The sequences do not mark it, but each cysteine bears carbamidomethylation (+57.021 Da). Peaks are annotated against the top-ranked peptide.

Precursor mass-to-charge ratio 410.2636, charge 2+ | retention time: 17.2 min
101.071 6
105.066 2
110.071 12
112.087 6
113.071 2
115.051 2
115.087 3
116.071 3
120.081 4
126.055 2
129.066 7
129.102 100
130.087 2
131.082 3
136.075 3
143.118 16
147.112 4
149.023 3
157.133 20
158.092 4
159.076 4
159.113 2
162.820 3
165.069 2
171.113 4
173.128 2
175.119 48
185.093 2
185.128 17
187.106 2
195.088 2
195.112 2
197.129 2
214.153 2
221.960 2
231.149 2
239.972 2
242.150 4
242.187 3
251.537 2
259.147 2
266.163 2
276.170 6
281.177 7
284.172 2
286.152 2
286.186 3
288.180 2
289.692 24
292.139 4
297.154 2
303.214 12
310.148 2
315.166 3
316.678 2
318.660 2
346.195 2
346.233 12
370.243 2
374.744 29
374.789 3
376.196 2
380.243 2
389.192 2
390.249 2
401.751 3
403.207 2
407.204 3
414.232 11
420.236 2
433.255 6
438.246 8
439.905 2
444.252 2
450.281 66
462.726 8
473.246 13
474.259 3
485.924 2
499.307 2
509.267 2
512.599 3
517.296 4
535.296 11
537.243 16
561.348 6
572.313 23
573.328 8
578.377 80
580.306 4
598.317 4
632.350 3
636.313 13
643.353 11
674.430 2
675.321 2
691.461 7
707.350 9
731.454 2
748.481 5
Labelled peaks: y1 +R = 175.119; y2 +K = 303.214; y3 +F = 450.281; y4 +K = 578.377; y4 2+ = 289.692; y5 +I = 691.461; y5 2+ = 346.233; y6 +G = 748.481; y6 2+ = 374.744; b2 +AG = 129.066; b3 +I = 242.150; b4 +K = 370.243; y1-NH3 = 158.092; y2-NH3 = 286.186; y3-NH3 = 433.255; y4-NH3 = 561.348; y4-NH3 2+ = 281.177; y5-NH3 = 674.430; y6-NH3 = 731.454; b5-H2O = 499.307; a2 = 101.071; a3 = 214.153; parent-NH3 2+ = 401.751; int(GI-CO) = 143.118; int(GI) = 171.113; int(IK) = 242.187; int(KF) = 276.170; Imm-R-NH3 = 112.087; Imm-F = 120.081
Best candidate: AGIKFKR
Certainty: 0.99
Runners-up: -
PTMs: none; Molecular formula: C38H66N12O8; Calculated mass: 818.5127 Da; Mass error: -0.0 ppm; Intensity explained: 48%; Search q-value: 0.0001; Protein match: Nucleolar RNA helicase 2 (DDX21, Q9NR30); Position in protein: 556-562; Neutral mass: 818.513 Da; Order not shown by the fragments: none

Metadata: The biological source of the sample is Homo sapiens. Proteins were proteolysed with trypsin. MS/MS on Orbitrap Exploris 240, fragmentation by HCD.